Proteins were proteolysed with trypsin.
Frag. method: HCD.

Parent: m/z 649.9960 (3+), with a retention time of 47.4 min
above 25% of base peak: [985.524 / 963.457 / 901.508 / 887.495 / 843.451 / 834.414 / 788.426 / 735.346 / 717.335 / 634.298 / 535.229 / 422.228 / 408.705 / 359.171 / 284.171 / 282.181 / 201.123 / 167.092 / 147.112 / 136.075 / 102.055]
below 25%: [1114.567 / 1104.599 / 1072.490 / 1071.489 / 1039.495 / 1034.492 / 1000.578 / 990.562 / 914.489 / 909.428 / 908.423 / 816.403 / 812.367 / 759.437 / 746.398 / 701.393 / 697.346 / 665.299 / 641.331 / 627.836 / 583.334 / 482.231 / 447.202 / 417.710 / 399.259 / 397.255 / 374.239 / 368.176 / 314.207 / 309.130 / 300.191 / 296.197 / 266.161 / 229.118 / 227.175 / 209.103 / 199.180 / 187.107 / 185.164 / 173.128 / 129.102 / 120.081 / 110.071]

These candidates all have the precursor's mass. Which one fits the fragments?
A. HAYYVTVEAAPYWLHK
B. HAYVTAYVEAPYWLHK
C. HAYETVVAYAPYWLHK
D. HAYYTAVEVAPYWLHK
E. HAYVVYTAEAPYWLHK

A fits best.

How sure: almost certain
Marked peaks: 102.06 [E immonium] | 110.07 [H immonium] | 129.10 [y1-H2O] | 136.08 [Y immonium] | 147.11 [y1] | 173.13 [int(VT-CO)] | 201.12 [int(VT)] | 209.10 [b2] | 229.12 [int(VE)] | 266.16 [y2-H2O] | 282.18 [int(VTV-H2O)] | 284.17 [y2] | 300.19 [int(VTV)] | 359.17 [b6-H2O++] | 368.18 [b6++] | 397.26 [y3] | 408.71 [b7-H2O++] | 417.71 [b7++] | 422.23 [y6++] | 447.20 [int(PYW)] | 482.23 [b8++] | 535.23 [b4] | 583.33 [y4] | 634.30 [b5] | 697.35 [int(PYWLH)] | 717.34 [b6-H2O] | 735.35 [b6] | 746.40 [y5] | 816.40 [b7-H2O] | 834.41 [b7] | 843.45 [y6] | 914.49 [y7] | 963.46 [b8] | 985.52 [y8] | 1034.49 [b9] | 1114.57 [y9]